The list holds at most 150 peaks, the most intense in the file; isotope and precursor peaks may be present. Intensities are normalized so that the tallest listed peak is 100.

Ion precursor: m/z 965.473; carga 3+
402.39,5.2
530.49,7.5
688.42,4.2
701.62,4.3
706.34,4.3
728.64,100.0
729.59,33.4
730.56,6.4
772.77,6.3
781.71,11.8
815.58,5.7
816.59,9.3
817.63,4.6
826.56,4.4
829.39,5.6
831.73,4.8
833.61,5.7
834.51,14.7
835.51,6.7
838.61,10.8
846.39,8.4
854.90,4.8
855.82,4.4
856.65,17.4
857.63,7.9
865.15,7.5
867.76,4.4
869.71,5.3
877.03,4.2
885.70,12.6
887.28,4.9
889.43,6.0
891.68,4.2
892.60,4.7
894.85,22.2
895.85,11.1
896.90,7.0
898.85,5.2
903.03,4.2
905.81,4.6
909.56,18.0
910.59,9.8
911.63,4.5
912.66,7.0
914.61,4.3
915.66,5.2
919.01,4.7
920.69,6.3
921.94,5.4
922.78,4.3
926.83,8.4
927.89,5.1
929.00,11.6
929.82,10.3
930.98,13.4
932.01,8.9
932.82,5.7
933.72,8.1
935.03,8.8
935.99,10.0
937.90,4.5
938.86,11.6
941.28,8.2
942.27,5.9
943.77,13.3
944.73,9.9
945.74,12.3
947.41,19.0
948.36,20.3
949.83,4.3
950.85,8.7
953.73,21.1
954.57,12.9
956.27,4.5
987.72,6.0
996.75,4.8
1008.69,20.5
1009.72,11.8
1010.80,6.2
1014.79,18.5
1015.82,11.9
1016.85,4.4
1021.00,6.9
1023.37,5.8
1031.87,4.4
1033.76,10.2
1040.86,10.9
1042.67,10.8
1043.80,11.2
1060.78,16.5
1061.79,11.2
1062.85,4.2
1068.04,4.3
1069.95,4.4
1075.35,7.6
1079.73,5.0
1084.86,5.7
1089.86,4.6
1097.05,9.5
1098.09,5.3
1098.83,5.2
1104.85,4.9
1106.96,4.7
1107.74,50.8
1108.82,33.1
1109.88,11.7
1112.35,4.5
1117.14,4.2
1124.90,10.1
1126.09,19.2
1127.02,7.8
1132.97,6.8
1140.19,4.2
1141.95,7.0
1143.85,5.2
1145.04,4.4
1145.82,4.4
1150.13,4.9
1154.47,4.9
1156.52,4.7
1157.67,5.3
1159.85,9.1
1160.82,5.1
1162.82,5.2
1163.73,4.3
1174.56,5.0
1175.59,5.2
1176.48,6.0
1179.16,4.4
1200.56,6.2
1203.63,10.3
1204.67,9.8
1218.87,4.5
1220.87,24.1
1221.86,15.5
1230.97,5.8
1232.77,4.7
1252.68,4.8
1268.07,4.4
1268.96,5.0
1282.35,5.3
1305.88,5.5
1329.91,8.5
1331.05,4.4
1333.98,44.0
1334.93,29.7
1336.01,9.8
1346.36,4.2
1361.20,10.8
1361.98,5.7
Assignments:
402.39  y(3)
530.49  y(5)
728.64  y(7)
856.65  y(8)
1014.79  y(10)
1143.85  y(11)
781.71  y(15)++
894.85  y(17)++
909.56  b(8)
1008.69  b(9)
1107.74  b(10)
1220.87  b(11)
1333.98  b(12)
941.28  b(17)++
996.75  y(10)-H2O
729.59  y(7) iso1
857.63  y(8) iso1
910.59  b(8) iso1
1009.72  b(9) iso1
1015.82  y(10) iso1
1108.82  b(10) iso1
1145.04  y(11) iso1
1221.86  b(11) iso1
1334.93  b(12) iso1
Match: FGFAEDEIVVLIDTDSEGTQPTGANIR (probable)
PTMs: none
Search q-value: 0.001
Precursor neutral mass: 2893.397 Da
Stretches of unproven order: F1-I8, D13-S16, G18-T19, P21-T22, G23-A24, N25-R27

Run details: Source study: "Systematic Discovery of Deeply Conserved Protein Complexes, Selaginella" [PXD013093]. The sample under study is from Selaginella moellendorffii. Conditions of this sample: run type: fraction series; material: green tissue; extract: native protein extract, size exclusion chromatography; fraction: SEC fraction 20. The protease here was trypsin. Spectra were acquired on Orbitrap Fusion Lumos. Fragment tolerance: 0.5 m/z.